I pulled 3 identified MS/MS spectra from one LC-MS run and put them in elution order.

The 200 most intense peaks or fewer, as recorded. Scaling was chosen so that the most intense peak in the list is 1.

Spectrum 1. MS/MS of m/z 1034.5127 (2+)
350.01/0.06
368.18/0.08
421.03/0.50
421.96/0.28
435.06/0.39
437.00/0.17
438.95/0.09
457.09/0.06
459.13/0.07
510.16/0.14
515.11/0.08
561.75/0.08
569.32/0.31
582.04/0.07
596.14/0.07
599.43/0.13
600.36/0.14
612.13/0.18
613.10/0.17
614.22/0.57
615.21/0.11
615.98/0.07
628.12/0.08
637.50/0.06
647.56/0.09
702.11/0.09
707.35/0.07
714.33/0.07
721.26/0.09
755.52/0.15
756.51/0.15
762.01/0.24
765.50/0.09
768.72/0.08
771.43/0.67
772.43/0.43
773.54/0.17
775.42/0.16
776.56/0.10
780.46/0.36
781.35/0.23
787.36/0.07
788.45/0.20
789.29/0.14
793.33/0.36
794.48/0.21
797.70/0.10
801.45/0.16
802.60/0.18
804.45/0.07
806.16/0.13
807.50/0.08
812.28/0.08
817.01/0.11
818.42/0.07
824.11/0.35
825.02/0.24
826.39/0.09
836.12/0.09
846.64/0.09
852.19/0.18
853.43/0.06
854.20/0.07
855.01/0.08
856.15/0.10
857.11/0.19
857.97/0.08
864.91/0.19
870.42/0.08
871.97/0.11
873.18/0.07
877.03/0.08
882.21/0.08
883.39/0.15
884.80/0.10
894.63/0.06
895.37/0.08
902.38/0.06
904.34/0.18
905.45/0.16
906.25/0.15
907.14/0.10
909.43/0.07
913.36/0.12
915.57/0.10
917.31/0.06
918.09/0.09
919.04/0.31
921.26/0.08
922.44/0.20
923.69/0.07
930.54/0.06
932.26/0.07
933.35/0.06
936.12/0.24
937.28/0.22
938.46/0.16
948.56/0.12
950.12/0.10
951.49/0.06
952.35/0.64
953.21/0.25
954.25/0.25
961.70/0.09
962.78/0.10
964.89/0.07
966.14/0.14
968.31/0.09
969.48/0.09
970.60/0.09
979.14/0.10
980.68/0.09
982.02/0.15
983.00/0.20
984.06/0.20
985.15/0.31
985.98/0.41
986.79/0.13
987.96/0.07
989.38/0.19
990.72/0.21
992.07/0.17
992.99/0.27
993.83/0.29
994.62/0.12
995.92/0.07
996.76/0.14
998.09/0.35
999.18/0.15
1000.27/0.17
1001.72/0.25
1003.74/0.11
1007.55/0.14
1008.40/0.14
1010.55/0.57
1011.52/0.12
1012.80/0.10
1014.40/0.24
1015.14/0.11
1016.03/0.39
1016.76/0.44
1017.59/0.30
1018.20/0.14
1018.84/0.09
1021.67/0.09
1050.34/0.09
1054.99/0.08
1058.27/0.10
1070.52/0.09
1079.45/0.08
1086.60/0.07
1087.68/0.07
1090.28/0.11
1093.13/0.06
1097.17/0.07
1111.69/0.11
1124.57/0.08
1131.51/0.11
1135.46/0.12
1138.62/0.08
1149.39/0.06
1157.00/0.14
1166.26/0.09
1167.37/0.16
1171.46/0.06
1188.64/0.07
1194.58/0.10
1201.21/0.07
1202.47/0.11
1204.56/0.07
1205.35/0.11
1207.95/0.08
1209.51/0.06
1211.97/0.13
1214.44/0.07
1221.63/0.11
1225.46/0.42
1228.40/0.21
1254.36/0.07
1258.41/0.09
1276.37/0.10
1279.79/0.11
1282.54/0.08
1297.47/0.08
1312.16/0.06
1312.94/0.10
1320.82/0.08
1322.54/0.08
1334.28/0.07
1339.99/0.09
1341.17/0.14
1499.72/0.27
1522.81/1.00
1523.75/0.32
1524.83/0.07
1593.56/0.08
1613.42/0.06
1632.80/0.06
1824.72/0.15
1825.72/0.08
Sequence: ASSSAAAPAESKPQSEPVEPK
Conf.: 90%
Bonds covered: 5 of 20
Labelled peaks: 1522.81 [y14], 1010.55 [y9], 1523.75 [y14 iso1], 569.32 [y5], 1499.72 [b16], 1011.52 [y9 iso1], 714.33 [b9], 930.54 [b11]

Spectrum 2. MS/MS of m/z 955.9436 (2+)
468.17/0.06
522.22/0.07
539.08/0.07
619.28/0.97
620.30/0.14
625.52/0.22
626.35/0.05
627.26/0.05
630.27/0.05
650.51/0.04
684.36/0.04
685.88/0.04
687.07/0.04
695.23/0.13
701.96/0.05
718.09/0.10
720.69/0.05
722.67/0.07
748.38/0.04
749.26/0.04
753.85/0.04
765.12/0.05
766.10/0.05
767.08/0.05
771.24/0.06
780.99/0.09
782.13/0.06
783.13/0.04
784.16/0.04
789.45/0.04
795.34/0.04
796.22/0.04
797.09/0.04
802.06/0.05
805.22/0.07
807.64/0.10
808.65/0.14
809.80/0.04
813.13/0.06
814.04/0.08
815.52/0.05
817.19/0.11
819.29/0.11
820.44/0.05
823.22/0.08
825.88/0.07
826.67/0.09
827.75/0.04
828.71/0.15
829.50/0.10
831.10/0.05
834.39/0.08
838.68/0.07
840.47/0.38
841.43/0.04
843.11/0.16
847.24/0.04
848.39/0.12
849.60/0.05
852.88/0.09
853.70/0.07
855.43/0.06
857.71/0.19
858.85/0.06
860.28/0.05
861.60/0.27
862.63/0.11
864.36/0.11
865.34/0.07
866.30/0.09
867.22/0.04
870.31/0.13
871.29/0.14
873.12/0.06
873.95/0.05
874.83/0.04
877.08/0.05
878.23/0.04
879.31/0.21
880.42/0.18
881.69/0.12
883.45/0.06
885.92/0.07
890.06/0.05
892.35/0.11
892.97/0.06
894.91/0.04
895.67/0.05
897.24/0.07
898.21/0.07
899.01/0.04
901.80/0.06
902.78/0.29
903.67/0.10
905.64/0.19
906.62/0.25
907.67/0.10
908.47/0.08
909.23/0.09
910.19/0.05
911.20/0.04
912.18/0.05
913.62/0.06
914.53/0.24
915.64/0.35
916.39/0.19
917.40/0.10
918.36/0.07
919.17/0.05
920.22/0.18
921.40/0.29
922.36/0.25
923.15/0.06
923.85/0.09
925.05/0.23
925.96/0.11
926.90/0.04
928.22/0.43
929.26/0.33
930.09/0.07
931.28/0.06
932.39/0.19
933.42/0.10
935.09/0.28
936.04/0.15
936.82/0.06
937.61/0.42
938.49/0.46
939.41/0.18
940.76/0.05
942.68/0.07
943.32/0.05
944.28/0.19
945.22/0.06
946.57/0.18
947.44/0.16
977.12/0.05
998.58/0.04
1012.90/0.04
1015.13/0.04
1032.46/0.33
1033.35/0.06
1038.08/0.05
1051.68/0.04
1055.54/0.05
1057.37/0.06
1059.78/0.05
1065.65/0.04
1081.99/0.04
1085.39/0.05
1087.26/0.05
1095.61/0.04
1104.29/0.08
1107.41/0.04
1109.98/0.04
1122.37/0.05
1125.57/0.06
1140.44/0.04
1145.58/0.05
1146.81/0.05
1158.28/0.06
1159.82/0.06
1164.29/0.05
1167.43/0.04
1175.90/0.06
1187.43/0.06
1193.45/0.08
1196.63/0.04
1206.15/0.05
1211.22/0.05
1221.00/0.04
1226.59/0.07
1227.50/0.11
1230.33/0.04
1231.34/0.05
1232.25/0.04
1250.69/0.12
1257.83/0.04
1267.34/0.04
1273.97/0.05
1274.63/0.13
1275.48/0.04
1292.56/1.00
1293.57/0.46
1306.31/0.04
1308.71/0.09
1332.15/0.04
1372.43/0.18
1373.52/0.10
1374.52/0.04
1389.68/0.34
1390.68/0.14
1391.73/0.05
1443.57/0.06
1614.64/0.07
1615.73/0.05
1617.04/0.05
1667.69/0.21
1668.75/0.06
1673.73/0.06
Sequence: DYGGEPFIGGEAVPYDPK
Conf.: 99%
Bonds covered: 7 of 17
Labelled peaks: 1292.56 [y12 or b13], 619.28 [y5], 1389.68 [y13], 1032.46 [y10], 1667.69 [b16], 879.31 [b8], 1390.68 [y13 iso1], 620.30 [y5 iso1], 1274.63 [y12-H2O or b13-H2O], 1193.45 [b12], 1668.75 [b16 iso1], 1033.35 [y10 iso1], 1122.37 [b11], 1145.58 [y11], 789.45 [y7]

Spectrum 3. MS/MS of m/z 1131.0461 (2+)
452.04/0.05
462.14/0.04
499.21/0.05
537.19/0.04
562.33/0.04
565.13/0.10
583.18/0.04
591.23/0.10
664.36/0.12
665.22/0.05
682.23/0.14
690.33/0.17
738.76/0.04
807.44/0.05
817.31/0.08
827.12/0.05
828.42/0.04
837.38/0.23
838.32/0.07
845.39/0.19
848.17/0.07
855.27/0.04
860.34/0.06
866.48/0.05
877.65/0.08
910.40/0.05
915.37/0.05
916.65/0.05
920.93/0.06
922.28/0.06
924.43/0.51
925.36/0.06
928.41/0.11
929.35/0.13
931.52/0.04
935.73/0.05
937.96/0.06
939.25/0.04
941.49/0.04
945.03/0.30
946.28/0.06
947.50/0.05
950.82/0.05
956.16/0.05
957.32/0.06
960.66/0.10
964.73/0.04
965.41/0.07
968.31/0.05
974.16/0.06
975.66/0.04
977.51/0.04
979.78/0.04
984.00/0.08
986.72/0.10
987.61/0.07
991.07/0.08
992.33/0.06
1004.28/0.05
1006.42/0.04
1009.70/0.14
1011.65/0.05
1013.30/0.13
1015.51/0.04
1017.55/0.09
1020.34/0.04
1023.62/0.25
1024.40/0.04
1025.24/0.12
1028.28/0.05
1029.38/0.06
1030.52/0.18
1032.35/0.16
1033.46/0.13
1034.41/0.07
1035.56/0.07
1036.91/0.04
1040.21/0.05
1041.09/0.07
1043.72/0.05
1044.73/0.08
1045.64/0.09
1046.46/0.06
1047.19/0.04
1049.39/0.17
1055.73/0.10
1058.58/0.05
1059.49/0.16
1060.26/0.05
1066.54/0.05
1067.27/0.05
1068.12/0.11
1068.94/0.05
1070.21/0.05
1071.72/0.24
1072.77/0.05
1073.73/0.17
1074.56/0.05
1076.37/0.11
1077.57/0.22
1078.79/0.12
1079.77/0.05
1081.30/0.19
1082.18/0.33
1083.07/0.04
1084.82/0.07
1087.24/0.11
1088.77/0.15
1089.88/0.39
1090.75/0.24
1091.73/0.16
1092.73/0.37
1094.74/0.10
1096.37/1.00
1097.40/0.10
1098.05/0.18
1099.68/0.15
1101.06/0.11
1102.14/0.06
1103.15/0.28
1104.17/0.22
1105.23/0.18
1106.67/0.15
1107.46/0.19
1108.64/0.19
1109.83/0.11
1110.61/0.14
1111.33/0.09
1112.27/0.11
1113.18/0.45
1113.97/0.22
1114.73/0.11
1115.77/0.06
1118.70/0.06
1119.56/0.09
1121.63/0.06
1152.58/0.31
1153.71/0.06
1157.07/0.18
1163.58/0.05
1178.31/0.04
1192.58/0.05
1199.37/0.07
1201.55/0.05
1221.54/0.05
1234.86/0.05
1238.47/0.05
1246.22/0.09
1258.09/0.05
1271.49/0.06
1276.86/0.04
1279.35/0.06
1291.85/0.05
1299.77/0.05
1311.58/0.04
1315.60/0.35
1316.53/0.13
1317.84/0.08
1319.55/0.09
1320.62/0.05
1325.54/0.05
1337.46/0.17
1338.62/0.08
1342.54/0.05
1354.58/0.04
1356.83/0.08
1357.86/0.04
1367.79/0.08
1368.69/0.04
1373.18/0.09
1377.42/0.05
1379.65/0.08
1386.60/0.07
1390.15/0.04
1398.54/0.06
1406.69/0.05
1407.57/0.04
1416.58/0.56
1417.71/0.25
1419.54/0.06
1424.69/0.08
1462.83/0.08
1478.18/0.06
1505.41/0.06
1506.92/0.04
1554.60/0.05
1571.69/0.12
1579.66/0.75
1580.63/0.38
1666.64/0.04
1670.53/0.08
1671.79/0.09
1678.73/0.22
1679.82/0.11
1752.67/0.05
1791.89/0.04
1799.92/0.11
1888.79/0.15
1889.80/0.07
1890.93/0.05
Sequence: ENEPIVYTYEVSFVESDIK
Conf.: 99%
Bonds covered: 14 of 18
Labelled peaks: 1579.66 [y13], 1416.58 [y12], 924.43 [y8], 1580.63 [y13 iso1], 1315.60 [y11], 1152.58 [y10], 945.03 [y16^2+], 1023.62 [y9], 1417.71 [y12 iso1], 837.38 [y7], 1678.73 [y14], 845.39 [b7], 690.33 [y6], 1337.46 [b11], 1888.79 [y16], 682.23 [b6], 1009.70 [y17^2+], 1316.53 [y11 iso1], 929.35 [b8-NH3], 664.36 [b6-H2O], 1571.69 [b13], 1679.82 [y14 iso1], 1799.92 [b15], 928.41 [b8-H2O], 591.23 [y5], 565.13 [b5-H2O], 1319.55 [b11-H2O], 1424.69 [b12], 817.31 [a7], 1338.62 [b11 iso1], 838.32 [y7 iso1], 1889.80 [y16 iso1], 925.36 [y8 iso1], 1153.71 [y10 iso1], 1406.69 [b12-H2O], 1221.54 [b10-NH3], 1238.47 [b10], 828.42 [b7-NH3], 462.14 [y4], 1791.89 [y15], 583.18 [b5]

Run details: Digestion: trypsin. Fragmentation was carried out by CID. The fragment scans are low resolution (about ±0.5 m/z).